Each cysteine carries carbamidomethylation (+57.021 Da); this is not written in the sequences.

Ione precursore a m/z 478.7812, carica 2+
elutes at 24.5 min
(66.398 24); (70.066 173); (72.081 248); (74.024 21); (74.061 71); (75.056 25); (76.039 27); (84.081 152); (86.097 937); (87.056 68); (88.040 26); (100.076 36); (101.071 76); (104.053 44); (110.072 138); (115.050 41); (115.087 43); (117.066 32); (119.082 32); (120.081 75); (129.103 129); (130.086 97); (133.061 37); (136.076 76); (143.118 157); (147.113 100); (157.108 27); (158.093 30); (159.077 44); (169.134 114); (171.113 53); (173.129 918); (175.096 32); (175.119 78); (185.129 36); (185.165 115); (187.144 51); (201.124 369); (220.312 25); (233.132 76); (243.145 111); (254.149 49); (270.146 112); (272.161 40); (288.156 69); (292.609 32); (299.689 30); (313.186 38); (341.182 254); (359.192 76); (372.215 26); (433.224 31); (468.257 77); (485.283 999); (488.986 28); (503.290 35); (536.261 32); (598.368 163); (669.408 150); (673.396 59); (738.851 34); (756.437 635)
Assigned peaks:
| m/z | ion |
|---|---|
| 70.066 | immonium P |
| 72.081 | immonium V |
| 86.097 | immonium L/I |
| 87.056 | internal-GG-CO |
| 115.050 | internal-GG |
| 157.108 | y1-H2O |
| 158.093 | y1-NH3 |
| 159.077 | internal-SA |
| 173.129 | a2 |
| 175.119 | y1 |
| 185.129 | internal-AL |
| 201.124 | b2 |
| 243.145 | y5^2 |
| 254.149 | internal-PVG |
| 270.146 | b3-H2O |
| 272.161 | internal-LSA |
| 288.156 | b3 |
| 299.689 | y6^2 |
| 341.182 | b4-H2O |
| 359.192 | b4 |
| 468.257 | y5-NH3 |
| 485.283 | y5 |
| 598.368 | y6 |
| 669.408 | y7 |
| 756.437 | y8 |
Ranked matches:
- SLSALPVGGR, probability 0.99
Modifications: none; Calculated mass: 955.5451 Da; Share of listed intensity explained: 72%; Bonds covered: 5 of 9; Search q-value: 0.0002; Neutral mass: 955.548 Da; Order not fixed by the main ion series: S1-L2, P6-G9

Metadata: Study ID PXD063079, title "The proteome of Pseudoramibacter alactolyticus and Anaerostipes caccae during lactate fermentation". Organisms in this study: Anaerostipes caccae and Pseudoramibacter alactolyticus. Digestion was done with trypsin. MS/MS on Q Exactive, fragmentation by HCD.